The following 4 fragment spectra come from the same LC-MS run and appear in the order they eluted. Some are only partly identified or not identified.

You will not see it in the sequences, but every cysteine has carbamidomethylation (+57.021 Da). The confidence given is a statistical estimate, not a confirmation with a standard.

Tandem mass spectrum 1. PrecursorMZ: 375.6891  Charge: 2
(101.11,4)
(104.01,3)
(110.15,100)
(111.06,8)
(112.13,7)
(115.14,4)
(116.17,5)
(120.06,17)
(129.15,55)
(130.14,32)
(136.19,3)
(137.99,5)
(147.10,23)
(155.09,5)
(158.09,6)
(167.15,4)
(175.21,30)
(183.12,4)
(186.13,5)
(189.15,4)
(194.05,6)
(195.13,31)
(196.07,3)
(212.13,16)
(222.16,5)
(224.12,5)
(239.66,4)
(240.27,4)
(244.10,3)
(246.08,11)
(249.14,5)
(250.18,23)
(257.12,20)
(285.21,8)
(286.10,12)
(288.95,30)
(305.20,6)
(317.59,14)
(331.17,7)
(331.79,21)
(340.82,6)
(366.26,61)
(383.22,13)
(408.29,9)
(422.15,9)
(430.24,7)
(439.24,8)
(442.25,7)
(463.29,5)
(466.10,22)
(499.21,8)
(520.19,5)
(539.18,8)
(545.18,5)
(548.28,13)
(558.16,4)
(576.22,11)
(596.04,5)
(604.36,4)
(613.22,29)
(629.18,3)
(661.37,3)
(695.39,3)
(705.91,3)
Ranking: unknown
Measured neutral mass: 749.364 Da

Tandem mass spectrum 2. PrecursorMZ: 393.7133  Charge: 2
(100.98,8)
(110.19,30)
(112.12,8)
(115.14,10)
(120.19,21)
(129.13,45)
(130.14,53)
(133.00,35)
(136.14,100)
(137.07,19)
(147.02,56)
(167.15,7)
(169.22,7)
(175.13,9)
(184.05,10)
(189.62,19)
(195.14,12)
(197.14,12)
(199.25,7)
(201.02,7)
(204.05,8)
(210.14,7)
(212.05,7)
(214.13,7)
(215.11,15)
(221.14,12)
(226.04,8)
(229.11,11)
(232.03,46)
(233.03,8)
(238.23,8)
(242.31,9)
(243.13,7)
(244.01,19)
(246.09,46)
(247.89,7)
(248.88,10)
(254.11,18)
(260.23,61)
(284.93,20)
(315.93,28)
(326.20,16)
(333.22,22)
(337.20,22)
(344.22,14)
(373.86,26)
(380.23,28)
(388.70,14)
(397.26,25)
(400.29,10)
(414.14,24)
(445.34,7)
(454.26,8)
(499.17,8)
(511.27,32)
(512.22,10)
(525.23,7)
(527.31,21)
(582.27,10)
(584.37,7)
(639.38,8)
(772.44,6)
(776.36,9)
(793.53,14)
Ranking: no confident match
Measured neutral mass: 785.412 Da

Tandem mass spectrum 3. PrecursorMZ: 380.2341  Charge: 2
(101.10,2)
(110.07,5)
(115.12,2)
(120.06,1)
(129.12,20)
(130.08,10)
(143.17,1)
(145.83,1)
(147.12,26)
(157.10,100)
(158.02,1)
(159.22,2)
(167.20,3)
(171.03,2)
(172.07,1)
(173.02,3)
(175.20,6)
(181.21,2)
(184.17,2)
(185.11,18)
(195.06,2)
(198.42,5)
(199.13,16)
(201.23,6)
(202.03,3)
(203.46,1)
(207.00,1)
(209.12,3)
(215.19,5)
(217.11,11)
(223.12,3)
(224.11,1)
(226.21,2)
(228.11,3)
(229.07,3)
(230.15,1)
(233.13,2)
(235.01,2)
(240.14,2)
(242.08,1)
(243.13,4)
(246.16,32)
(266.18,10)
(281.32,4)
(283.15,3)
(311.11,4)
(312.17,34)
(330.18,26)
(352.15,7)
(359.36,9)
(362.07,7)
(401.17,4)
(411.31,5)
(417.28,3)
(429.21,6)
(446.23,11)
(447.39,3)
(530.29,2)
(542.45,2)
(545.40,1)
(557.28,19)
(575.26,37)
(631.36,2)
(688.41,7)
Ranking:
1. AIESLVK [very likely]
Mass error: -0.2 ppm
Bond coverage: 6 of 6
Measured neutral mass: 758.454 Da
Peak assignments:
m/z 129.12: y1-H2O
m/z 147.12: y1
m/z 157.10: a2
m/z 167.20: b2-H2O
m/z 185.11: b2
m/z 228.11: y2-H2O
m/z 229.07: y2-NH3
m/z 246.16: y2
m/z 359.36: y3
m/z 401.17: b4
m/z 429.21: y4-NH3
m/z 446.23: y4
m/z 447.39: y4 13C
m/z 557.28: y5-H2O
m/z 575.26: y5
m/z 688.41: y6

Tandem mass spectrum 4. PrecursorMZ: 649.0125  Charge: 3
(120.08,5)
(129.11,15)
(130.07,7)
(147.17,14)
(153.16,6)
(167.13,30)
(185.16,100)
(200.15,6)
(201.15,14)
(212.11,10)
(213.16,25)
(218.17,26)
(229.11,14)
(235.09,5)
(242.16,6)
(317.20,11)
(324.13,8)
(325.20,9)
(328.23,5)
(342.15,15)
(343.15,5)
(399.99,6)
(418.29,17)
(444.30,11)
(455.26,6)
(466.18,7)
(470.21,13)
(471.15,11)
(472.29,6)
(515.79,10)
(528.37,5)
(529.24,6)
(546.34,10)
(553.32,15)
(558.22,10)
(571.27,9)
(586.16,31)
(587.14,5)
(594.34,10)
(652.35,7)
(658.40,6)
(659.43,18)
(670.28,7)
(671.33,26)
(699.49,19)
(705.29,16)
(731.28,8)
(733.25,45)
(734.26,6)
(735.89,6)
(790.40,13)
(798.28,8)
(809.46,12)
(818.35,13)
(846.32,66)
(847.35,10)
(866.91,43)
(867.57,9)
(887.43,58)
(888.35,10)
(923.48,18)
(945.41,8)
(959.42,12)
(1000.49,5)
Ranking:
1. EASAASESLVSNGRAALRR [long shot]
2. DLIELRVMLEDAEDRK [long shot]
Measured neutral mass: 1944.016 Da
Peak assignments under the best match:
m/z 201.15: b2
m/z 444.30: y3
m/z 553.32: y16+++
m/z 586.16: y5
m/z 587.14: y5 13C
m/z 671.33: b14-H2O++
m/z 705.29: a8
m/z 733.25: b8
m/z 734.26: b8 13C
m/z 846.32: b9
m/z 847.35: b9 13C
m/z 945.41: b10
m/z 1000.49: y9

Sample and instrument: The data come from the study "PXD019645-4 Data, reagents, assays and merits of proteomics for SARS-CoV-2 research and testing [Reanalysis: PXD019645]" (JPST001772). Cell lysates digested, fractionated, analysed by LC-MS/MS on an Orbitrap Fusion Lumos. The proteins underwent trypsin digestion. Which instrument? Orbitrap Fusion Lumos. The fragment scans are low resolution (about ±0.5 m/z).